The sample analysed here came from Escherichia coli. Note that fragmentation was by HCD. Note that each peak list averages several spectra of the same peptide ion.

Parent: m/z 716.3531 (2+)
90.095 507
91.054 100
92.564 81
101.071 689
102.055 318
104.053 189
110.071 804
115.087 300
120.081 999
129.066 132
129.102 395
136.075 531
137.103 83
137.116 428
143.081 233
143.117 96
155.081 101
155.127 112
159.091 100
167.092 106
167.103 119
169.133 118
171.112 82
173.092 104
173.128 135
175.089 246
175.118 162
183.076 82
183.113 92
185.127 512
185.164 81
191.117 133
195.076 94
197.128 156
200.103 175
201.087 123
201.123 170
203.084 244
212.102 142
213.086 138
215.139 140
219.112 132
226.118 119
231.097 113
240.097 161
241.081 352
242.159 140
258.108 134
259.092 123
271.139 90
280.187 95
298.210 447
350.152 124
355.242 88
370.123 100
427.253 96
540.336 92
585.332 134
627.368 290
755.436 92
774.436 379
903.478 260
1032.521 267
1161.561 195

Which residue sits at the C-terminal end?
Arginine, written R.

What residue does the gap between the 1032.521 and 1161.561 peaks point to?
The two peaks differ by 129.040; this matches glutamate (E), residue mass 129.043.

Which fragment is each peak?
185.127  y1
298.210  y2
427.253  y3
540.336  y4
627.368  y5
774.436  y6
903.478  y7
1032.521  y8
1161.561  y9
143.081  b2
271.139  b3
115.087  a2
101.071  imm Q
102.055  imm E
120.081  imm F

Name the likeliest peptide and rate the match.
{"AAQEEEFSLELR(+10.01)": "99%"}

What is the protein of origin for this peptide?
RNA polymerase-binding transcription factor DksA (dksA, P0ABS1), residues 76 to 87.

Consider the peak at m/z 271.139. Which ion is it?
The signal at m/z 271.139 corresponds to b3, namely the first 3 residues (AAQ), charge 1+.